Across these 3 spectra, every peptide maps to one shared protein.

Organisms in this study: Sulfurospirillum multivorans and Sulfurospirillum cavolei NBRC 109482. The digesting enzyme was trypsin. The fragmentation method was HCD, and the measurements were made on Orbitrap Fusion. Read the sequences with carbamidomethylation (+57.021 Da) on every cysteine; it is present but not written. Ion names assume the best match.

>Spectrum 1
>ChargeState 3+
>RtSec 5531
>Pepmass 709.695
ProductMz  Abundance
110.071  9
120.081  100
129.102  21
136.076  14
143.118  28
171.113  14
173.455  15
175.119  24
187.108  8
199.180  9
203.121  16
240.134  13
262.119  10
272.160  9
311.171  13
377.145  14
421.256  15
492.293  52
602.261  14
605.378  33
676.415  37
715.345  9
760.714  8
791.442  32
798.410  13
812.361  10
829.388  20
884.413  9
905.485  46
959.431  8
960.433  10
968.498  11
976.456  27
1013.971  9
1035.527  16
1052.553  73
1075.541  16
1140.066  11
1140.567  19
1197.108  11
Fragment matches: 120.08 immonium F, 175.12 y1, 203.12 a2, 262.12 int(NF), 377.15 int(FND), 421.26 y3, 492.29 y4, 602.26 b5, 605.38 y5, 676.42 y6, 715.35 b6, 791.44 y7, 812.36 b7-NH3, 829.39 b7, 905.49 y8, 959.43 b8-NH3, 960.43 b8-NH3 13C, 976.46 b8, 1035.53 y9-NH3, 1052.55 y9
Candidate sequences:
  MVNQELNFVFNDAIAFVR 0.99

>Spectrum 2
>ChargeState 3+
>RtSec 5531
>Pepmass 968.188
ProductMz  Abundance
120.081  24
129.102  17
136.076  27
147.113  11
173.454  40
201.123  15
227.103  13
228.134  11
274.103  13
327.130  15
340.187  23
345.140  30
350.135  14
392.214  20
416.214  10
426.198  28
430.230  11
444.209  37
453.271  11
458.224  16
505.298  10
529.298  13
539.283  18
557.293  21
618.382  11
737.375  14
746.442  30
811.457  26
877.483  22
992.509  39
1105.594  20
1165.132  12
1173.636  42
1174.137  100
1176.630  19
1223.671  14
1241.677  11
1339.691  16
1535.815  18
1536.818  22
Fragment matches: 129.10 y1-H2O, 136.08 immonium Y, 147.11 y1, 201.12 b2, 227.10 int(PE), 228.13 int(GAV), 274.10 int(SEG), 340.19 int(PEI), 345.14 int(SEGA), 392.21 y4, 430.23 a5, 453.27 int(PEIL), 458.22 b5, 505.30 y5, 529.30 a6, 539.28 b6-H2O, 557.29 b6, 618.38 y6, 746.44 y8, 877.48 y9, 992.51 y10, 1105.59 y11, 1165.13 y22-NH3++, 1173.64 y22++, 1174.14 y22++ 13C, 1176.63 y12, 1339.69 y13, 1535.82 y15, 1536.82 y15 13C
Candidate sequences:
  ISEGAVPEILKETPVYALDMGALLSGTK 0.99

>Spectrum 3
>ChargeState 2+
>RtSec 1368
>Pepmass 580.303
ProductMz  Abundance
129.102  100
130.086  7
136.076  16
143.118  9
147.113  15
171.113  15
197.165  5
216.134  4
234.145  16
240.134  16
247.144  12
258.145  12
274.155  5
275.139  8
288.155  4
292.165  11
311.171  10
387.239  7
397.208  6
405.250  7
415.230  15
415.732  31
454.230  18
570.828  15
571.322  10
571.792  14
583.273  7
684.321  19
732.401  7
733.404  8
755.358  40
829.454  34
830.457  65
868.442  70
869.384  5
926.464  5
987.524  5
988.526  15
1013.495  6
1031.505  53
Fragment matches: 129.10 y1-H2O, 130.09 y1-NH3, 136.08 immonium Y, 147.11 y1, 216.13 y2-H2O, 234.15 y2, 274.16 b2-H2O, 275.14 b2-NH3, 292.17 b2, 387.24 b3-H2O, 397.21 y3, 405.25 b3, 454.23 y4, 571.79 parent-NH3++, 583.27 y5, 684.32 y6, 755.36 y7, 868.44 y8, 926.46 b8, 1013.50 b9, 1031.51 y9
Candidate sequences:
  KYLATEGYSK 0.99
Apparently also in the isolation window: VASAPGSVSQVR, charge 2, m/z 579.32; its peaks: 171.11 b2, 258.15 b3, 732.40 y7, 829.45 y8, 987.52 y10

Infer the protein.
Chaperone protein ClpB (clpA, A0AA86DYQ5, Sulfurospirillum multivorans).

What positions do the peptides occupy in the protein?
MVNQELNFVFNDAIAFVR (1-18), ISEGAVPEILKETPVYALDMGALLSGTK (220-247), KYLATEGYSK (672-681).

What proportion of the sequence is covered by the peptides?
The peptides include 56 of the 732 residues of the protein (8%).